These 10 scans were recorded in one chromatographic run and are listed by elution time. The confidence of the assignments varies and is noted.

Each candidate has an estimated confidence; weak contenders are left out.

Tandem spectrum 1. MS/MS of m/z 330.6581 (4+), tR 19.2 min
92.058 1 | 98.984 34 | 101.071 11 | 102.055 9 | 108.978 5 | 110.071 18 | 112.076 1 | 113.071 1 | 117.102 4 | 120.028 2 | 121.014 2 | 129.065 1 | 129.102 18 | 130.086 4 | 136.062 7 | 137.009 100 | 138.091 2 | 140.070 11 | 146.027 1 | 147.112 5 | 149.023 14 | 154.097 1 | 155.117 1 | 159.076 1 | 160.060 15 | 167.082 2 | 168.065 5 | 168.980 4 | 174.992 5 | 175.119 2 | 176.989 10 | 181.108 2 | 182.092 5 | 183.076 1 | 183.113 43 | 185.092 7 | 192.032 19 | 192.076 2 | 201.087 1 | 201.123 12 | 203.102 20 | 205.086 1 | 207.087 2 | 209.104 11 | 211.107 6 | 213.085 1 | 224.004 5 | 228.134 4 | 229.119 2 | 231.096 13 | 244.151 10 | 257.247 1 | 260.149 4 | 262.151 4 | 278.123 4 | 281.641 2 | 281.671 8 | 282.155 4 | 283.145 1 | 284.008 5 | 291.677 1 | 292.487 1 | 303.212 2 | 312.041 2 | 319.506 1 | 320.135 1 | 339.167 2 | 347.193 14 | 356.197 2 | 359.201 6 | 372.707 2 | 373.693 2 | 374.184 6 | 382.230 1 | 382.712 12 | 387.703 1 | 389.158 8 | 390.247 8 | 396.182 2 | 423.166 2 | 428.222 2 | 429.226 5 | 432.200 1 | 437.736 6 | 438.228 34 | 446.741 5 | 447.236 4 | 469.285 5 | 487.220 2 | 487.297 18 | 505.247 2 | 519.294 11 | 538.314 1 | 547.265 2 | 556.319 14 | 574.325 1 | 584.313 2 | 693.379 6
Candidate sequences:
* TEVQAHS(ph)PSRK, 0.99
Calculated mass: 1318.6031 Da; Error: +0.2 ppm; Bonds covered: 6 of 10
Peak identities: y1+ 147.112, y2+ 303.212, y3+ 390.247, y4+ 487.297, y4++ 244.151, y6++ 396.182, b2+ 231.096, y1-H2O+ 129.102, y1-NH3+ 130.086, y4-H2O+ 469.285, y5-H3PO4+ 556.319, y6-H3PO4+ 693.379, y6-H3PO4++ 347.193, y7-H3PO4++ 382.712, y8-H3PO4++ 446.741, y8-NH3++ 487.220, b2-H2O+ 213.085, a2+ 203.102, immonium Q 101.071, immonium E 102.055, immonium H 110.071

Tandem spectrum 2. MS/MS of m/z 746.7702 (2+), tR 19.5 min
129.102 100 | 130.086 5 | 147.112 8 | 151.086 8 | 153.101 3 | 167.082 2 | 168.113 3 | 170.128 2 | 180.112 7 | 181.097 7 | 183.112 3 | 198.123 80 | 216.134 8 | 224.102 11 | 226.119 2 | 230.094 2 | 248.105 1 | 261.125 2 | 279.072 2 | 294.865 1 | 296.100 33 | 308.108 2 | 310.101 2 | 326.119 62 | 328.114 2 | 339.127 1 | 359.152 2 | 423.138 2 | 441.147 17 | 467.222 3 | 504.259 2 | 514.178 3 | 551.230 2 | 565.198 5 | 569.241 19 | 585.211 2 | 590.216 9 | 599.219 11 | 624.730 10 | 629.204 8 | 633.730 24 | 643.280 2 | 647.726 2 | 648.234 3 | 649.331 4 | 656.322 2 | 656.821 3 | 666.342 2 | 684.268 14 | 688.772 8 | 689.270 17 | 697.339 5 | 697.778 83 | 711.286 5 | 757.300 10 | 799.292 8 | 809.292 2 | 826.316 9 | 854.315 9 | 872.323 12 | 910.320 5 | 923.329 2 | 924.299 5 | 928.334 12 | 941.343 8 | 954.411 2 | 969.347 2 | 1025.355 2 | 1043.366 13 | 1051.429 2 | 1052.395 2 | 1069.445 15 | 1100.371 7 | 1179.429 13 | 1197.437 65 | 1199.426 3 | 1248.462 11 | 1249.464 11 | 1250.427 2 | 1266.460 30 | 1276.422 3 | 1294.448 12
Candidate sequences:
* KS(ph)Y(ph)C(cam)EHFSFK, 0.75
* KSY(ph)C(cam)EHFS(ph)FK, 0.10
* something unlisted, 0.15
Peak identities for the first candidate: y1+ 147.112, y7+ 954.411, y8+ 1197.437, y8++ 599.219, b2+ 296.100, y1-H2O+ 129.102, y1-NH3+ 130.086, y8-H2O+ 1179.429, y8-H2O++ 590.216, y9-H3PO4+ 1266.460, y9-H3PO4++ 633.730, b2-H3PO4+ 198.123, b2-NH3+ 279.072, b9-H3PO4+ 1248.462, b9-H3PO4++ 624.730, precursor-H3PO4++ 697.778, b9-H3PO4+ M+1 1249.464

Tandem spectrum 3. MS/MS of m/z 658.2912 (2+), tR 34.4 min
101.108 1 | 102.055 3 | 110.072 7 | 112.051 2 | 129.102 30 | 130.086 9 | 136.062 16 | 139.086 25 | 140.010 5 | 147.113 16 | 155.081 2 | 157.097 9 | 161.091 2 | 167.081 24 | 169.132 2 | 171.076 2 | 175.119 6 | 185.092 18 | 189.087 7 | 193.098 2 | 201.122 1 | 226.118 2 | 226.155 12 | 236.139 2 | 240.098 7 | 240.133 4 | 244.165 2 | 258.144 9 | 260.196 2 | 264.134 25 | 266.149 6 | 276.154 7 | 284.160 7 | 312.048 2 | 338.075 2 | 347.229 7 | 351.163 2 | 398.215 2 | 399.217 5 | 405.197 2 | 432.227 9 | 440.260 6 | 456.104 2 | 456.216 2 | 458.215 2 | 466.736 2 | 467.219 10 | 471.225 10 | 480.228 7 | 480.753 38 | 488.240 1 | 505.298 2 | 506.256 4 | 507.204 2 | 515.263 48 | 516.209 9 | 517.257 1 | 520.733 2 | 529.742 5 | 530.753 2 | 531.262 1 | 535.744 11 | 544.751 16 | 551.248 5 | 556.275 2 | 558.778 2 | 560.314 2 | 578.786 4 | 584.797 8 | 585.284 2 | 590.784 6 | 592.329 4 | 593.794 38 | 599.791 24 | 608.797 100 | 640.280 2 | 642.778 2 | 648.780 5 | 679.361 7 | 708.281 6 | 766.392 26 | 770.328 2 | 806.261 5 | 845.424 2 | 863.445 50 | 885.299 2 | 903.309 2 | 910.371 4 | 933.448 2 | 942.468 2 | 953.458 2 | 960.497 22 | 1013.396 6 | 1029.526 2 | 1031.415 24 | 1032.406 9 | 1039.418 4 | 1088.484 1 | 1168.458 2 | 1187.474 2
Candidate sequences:
* TSS(ph)PPSSSSASLK, 0.99
Calculated mass: 1314.5704 Da; Error: -2.0 ppm; Bonds covered: 10 of 12
Peak identities: y1+ 147.113, y2+ 260.196, y3+ 347.229, y5+ 505.298, y6+ 592.329, y7+ 679.361, y8+ 766.392, y9+ 863.445, y9++ 432.227, y10+ 960.497, y10++ 480.753, b2+ 189.087, y1-H2O+ 129.102, y1-NH3+ 130.086, y11-H3PO4+ 1029.526, y11-H3PO4++ 515.263, y12-H3PO4++ 558.778, b2-H2O+ 171.076, b3-H2O+ 338.075, a2+ 161.091, immonium K 101.108

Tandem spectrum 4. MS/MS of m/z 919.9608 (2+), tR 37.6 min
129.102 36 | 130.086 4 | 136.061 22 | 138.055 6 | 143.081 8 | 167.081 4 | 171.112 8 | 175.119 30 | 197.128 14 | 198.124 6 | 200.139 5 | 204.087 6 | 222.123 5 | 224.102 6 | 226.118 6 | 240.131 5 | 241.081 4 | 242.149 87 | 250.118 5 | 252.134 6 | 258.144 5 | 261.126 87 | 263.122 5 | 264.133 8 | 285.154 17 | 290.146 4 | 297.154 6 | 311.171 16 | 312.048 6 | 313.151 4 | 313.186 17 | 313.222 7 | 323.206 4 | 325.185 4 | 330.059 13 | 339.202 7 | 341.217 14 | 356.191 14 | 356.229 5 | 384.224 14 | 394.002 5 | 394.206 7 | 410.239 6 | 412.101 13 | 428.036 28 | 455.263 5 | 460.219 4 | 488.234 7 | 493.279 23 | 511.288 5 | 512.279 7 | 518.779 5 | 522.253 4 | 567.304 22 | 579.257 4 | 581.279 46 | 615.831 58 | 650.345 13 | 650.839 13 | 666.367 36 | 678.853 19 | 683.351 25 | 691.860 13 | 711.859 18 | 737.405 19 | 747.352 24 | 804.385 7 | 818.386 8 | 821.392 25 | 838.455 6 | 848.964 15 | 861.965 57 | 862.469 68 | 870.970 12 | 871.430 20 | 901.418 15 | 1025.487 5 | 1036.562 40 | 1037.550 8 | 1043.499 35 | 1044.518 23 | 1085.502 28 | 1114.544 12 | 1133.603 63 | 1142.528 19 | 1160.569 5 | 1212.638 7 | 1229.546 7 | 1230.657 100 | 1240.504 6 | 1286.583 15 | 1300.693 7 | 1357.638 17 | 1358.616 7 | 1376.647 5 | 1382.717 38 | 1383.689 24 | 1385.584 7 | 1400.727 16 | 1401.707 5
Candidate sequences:
* AAVVTS(ph)PPPTTAPHKER, 0.98
Calculated mass: 1837.9088 Da; Error: -0.9 ppm; Bonds covered: 10 of 16
Peak identities: y1+ 175.119, y5+ 666.367, y6+ 737.405, y7+ 838.455, y9++ 518.779, y10+ 1133.603, y10++ 567.304, y11+ 1230.657, y11++ 615.831, b2+ 143.081, b3+ 242.149, b4+ 341.217, y11-H2O+ 1212.638, y12-H3PO4++ 650.345, y13-H3PO4+ 1400.727, b4-H2O+ 323.206, b6-H3PO4+ 511.288, a4+ 313.222, precursor-H3PO4++ 870.970

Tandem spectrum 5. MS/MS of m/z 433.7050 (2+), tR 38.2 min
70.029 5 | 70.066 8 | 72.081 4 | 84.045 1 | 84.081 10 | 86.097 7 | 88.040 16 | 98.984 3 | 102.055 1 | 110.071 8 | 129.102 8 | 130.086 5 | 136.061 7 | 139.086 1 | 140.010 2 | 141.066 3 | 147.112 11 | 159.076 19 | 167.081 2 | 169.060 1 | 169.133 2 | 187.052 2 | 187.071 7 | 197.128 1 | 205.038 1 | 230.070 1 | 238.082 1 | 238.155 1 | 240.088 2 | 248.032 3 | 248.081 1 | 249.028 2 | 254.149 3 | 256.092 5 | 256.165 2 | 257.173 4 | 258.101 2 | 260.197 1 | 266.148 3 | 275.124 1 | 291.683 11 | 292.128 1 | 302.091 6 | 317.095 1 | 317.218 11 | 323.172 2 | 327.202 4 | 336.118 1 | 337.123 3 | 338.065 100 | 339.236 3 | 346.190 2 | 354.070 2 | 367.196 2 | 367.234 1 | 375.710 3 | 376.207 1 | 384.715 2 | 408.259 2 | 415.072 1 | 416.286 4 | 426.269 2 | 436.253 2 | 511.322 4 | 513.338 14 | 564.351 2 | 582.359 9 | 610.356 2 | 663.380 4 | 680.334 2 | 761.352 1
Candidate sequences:
* DAS(ph)PVGLK, 0.50
* DAS(ph)PVGIK, 0.50
Peak identities for the first candidate: y1+ 147.112, y2+ 260.197, y3+ 317.218, y4+ 416.286, y5+ 513.338, y5++ 257.173, y6+ 680.334, b2+ 187.071, b3+ 354.070, y1-H2O+ 129.102, y1-NH3+ 130.086, y6-H3PO4+ 582.359, y6-H3PO4++ 291.683, y7-H3PO4++ 327.202, b2-H2O+ 169.060, b3-H3PO4+ 256.092, a1+ 88.040, a2+ 159.076, precursor-H3PO4++ 384.715, internal PVG 254.149, internal PVGL 367.234, immonium P 70.066, immonium V 72.081, immonium K-NH3 84.081, immonium L/I 86.097

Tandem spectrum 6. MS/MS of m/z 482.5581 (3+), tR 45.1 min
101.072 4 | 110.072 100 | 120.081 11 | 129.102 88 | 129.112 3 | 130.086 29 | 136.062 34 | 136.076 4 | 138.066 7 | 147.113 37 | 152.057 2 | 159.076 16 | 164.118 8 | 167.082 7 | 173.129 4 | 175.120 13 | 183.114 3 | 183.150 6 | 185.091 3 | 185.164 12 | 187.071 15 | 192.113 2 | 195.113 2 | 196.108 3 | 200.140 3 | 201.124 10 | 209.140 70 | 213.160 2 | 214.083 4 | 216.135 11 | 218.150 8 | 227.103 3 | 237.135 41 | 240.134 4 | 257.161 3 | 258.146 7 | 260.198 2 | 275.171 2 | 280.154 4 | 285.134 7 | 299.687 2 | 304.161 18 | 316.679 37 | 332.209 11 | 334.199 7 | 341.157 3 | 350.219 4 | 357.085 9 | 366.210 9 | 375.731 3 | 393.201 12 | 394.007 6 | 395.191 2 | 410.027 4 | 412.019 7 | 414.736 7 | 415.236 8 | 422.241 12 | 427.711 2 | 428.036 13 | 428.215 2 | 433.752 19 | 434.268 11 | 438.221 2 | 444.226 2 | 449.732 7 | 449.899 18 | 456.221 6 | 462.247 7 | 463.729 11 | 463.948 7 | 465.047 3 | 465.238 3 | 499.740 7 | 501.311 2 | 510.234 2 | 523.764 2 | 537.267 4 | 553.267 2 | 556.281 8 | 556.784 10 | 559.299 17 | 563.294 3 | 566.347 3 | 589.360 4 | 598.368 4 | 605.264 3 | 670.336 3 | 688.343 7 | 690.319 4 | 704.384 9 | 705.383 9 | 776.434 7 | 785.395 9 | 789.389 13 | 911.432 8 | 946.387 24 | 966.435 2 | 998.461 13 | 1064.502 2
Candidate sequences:
* HVLSGS(ph)PEHFQK, 0.99
Calculated mass: 1444.6500 Da; Error: +1.7 ppm; Bonds covered: 8 of 11
Peak identities: y1+ 147.113, y2+ 275.171, y3+ 422.241, y4+ 559.299, y4++ 280.154, y5+ 688.343, y6+ 785.395, y6++ 393.201, y10++ 605.264, b2+ 237.135, b3+ 350.219, y1-H2O+ 129.102, y1-NH3+ 130.086, y2-H2O+ 257.161, y2-NH3+ 258.146, y5-H2O+ 670.336, y7-H3PO4++ 427.711, y8-H3PO4+ 911.432, y8-H3PO4++ 456.221, y9-H3PO4+ 998.461, y9-H3PO4++ 499.740, y10-H3PO4++ 556.281, b3-H2O+ 332.209, b6-H3PO4+ 563.294, b8-H3PO4+ 789.389, b9-H3PO4++ 463.729, b10-H3PO4++ 537.267, a2+ 209.140, precursor-H3PO4+++ 449.899, internal LS-CO 173.129, internal LS-H2O 183.114, internal VL-CO 185.164, internal LS 201.124, internal VL 213.160, internal PE 227.103, internal HF 285.134, immonium Q 101.072, immonium H 110.072, immonium F 120.081, y7-H3PO4++ M+1 428.215, y10-H3PO4++ M+1 556.784

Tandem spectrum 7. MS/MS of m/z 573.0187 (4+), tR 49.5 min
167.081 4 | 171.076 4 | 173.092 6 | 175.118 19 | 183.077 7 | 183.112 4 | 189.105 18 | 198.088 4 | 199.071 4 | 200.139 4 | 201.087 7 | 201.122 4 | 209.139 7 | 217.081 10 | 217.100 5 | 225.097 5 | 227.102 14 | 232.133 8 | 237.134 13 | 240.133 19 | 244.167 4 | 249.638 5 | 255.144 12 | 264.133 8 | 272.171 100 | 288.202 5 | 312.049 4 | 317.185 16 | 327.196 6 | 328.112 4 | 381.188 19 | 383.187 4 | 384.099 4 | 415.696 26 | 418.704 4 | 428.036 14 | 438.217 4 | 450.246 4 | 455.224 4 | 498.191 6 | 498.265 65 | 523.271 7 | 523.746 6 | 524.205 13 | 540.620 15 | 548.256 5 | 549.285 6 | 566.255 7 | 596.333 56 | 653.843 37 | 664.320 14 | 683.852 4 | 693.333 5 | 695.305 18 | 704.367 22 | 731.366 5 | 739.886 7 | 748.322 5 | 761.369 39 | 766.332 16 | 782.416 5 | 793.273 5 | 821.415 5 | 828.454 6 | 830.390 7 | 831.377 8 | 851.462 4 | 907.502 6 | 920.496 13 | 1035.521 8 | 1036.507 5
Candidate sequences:
* EAEKS(ph)GEATDGARPQALPEPR, 0.90
Calculated mass: 2288.0434 Da; Error: +1.0 ppm; Bonds covered: 9 of 20
Peak identities: y1+ 175.118, y2+ 272.171, y4+ 498.265, y4++ 249.638, y8+ 907.502, y11++ 596.333, y12++ 653.843, y13++ 704.367, y14++ 739.886, b2+ 201.087, y2-NH3+ 255.144, y14-NH3++ 731.366, b2-H2O+ 183.077, b7-H2O+ 793.273, a2+ 173.092, internal TD-H2O 199.071, internal TD 217.081, internal PE 227.102

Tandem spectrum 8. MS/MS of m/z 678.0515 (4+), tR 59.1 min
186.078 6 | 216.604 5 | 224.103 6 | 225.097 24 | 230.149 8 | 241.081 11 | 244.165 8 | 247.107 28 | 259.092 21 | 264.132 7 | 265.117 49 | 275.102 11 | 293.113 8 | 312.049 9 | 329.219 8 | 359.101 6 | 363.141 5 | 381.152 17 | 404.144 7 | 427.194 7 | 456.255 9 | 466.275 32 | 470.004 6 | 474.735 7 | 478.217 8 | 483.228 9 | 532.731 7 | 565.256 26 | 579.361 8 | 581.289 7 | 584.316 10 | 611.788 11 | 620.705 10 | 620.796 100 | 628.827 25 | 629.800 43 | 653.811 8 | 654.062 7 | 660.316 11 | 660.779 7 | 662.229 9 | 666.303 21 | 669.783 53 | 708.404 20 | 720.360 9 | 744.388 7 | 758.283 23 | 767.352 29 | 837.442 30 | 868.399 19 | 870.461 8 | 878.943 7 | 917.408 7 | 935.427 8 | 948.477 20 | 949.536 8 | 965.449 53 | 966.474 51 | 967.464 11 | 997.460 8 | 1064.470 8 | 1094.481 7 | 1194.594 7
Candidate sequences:
* HSSS(ph)PLS(ph)PGGPTHLTKPTTTSSSER, 0.65
* HSS(ph)SPLS(ph)PGGPTHLTKPTTTSSSER, 0.20
* something unlisted, 0.15
Peak identities for the first candidate: y5+ 565.256, y6+ 666.303, y7+ 767.352, y8+ 868.399, y9+ 965.449, y9++ 483.228, y11+ 1194.594, y17++ 878.943, b2+ 225.097, b4-H3PO4+ 381.152, b7-H3PO4+ 758.283

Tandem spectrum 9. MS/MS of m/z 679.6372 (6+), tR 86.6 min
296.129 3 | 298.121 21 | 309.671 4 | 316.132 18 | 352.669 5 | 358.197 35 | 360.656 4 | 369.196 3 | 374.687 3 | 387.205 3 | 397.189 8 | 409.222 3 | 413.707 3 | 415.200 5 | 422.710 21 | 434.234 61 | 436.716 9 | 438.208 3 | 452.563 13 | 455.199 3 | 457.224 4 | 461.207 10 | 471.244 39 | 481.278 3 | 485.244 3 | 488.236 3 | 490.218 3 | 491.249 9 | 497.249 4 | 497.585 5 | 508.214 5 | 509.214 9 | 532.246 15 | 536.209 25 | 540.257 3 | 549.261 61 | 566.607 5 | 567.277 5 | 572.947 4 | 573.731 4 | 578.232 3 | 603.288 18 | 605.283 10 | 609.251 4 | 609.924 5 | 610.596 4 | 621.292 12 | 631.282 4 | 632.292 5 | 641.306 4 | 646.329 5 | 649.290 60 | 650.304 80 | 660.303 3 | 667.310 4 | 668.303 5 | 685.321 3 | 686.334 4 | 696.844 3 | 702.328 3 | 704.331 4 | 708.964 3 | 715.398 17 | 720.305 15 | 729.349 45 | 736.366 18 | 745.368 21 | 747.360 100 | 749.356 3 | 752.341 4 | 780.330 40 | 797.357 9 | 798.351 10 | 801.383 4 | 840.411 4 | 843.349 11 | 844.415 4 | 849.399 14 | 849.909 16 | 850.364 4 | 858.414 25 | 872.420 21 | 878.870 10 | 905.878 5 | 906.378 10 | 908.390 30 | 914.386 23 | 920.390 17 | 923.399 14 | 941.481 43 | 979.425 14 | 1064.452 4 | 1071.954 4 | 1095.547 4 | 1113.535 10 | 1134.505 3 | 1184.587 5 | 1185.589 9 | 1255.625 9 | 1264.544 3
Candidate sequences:
* EETGHLMQAEDTSHHAAPMSVPEPHAATVS(ph)PPTDGTTR, 0.65
* EETGHLMQAEDTSHHAAPMSVPEPHAAT(ph)VSPPTDGTTR, 0.25
Peak identities for the first candidate: y4+ 434.234, y5+ 549.261, y6+ 650.304, y7+ 747.360, y8+ 844.415, y8++ 422.710, y17+++ 605.283, b6+ 667.310, b7+ 798.351, b17++ 923.399, y5-NH3+ 532.246, y6-H2O+ 632.292, y7-H2O+ 729.349, y8-H2O++ 413.707, y9-H3PO4++ 457.224, y11-H3PO4+ 1113.535, y12-H3PO4+ 1184.587, y12-H2O+ 1264.544, y13-H3PO4+ 1255.625, y13-H2O++ 668.303, y14-H3PO4++ 696.844, y15-H3PO4++ 745.368, y16-NH3++ 850.364, y17-H3PO4++ 858.414, b5-H2O+ 536.209, b6-H2O+ 649.290, b7-H2O+ 780.330, b8-H2O+ 908.390, b8-NH3++ 455.199, b9-H2O+ 979.425, b9-H2O++ 490.218, b15-H2O++ 843.349, b16-H2O++ 878.870, b17-H2O++ 914.386, b20-H2O++ 1071.954, internal PMS-H2O 298.121, internal PMS 316.132, internal TGHL 409.222, internal PMSV 415.200, internal PEPHAA 603.288

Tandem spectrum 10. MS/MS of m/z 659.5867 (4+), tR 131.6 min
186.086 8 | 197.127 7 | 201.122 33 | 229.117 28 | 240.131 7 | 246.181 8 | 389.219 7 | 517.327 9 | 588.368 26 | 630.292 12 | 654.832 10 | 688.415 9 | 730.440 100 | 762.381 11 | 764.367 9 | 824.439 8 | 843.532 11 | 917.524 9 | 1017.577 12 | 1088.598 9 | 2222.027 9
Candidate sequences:
* TKEQAS(ph)HLGGAVFSGAGNIAAATGLVK, 0.65
* T(ph)KEQASHLGGAVFSGAGNIAAATGLVK, 0.25
Peak identities for the first candidate: y2+ 246.181, y5+ 517.327, y6+ 588.368, y8+ 730.440, y9+ 843.532, b12++ 630.292, b7-H3PO4+ 764.367, b13-H3PO4++ 654.832, b16-H3PO4++ 762.381, internal GGA 186.086

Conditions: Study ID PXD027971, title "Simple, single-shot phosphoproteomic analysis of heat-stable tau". The study covers Macaca mulatta and Rattus norvegicus. The peptides come from proteins digested with trypsin. The measurements were made on Q Exactive.